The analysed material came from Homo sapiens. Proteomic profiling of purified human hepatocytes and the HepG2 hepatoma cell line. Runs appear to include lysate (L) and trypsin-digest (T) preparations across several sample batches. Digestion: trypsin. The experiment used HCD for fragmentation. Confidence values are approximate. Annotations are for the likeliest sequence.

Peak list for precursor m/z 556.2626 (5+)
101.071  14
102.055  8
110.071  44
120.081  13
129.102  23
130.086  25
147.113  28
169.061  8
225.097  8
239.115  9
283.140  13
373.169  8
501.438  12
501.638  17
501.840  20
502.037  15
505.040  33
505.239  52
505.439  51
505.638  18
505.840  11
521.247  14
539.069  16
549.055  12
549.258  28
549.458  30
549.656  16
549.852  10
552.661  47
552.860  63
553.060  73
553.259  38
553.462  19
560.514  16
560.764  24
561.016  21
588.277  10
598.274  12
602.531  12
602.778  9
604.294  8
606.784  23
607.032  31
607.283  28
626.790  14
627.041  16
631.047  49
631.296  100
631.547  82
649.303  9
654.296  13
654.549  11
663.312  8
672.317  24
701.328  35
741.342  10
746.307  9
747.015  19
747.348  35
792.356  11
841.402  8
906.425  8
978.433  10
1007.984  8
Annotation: {"147.113": "y_1+ +K", "663.312": "y_5+", "841.402": "y_14++", "604.294": "y_15+++ +E", "672.317": "y_17+++ +GF", "701.328": "y_18+++ +S", "747.015": "y_19+++ +H", "505.040": "y_22^5 +PGQ", "129.102": "y_1-H2O+", "130.086": "y_1-NH3+", "169.061": "b_2-NH3+", "239.115": "b_3-H2O+", "521.247": "b_6-H2O+", "373.169": "b_8-H2O++", "101.071": "a_1+", "552.661": "precursor-H2O^5", "552.860": "precursor-NH3^5", "283.140": "internal PGQ", "102.055": "Imm-E", "110.071": "Imm-H", "120.081": "Imm-F", "505.239": "y_22^5 isotope", "505.439": "y_22^5 2nd isotope", "505.638": "y_22^5 3rd isotope", "553.060": "precursor-NH3^5 isotope", "553.259": "precursor-NH3^5 2nd isotope", "553.462": "precursor-NH3^5 3rd isotope", "747.348": "y_19+++ isotope"}
Possible peptides:
1. QGAPGQHSGFEYSRSGNPTRNC(cam)LEK	0.90
Elemental formula: C115H177N39O40S
Calculated mass: 2776.2736 Da
Precursor error: +1.1 ppm
Protein match: Cystathionine gamma-lyase (CTH, P32929)
Residues: 49-73
Protein's organism: Homo sapiens
Neutral mass: 2776.277 Da